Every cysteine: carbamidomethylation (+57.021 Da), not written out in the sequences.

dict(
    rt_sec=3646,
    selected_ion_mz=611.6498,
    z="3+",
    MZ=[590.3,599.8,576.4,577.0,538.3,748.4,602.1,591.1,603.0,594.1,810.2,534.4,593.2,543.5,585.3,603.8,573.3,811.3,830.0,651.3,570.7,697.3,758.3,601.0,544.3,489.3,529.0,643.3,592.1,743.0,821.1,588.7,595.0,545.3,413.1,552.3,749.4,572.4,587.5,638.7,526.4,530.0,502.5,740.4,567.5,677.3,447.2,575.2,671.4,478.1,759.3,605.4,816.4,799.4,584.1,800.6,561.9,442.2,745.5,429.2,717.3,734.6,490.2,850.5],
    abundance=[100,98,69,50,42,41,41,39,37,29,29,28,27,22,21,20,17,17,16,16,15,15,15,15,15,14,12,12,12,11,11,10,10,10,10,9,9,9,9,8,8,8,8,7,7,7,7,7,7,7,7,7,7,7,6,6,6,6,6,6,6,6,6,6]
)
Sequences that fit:
- GGTDSAIGVTLLGSDGTGVR 90%
Chemical formula: C75H129N23O30; Calculated monoisotopic mass: 1831.9276 Da; Precursor mass error: +0.0 ppm; Intensity explained: 18%; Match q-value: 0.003; Residues the ladder does not order: G1-I7, G8-V9, T10-L12, G13-V19
Labelled peaks:
y11++	538.3
b12++	543.5
b7+	602.1
b17-H2O++ or y16-H2O++	743.0
y8+	748.4
y8+ 13C	749.4
b9+	758.3
b9+ 13C	759.3
b19++	830.0

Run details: Digestion: trypsin. The fragmentation method was CID. Fragment m/z values are accurate only to about 0.5.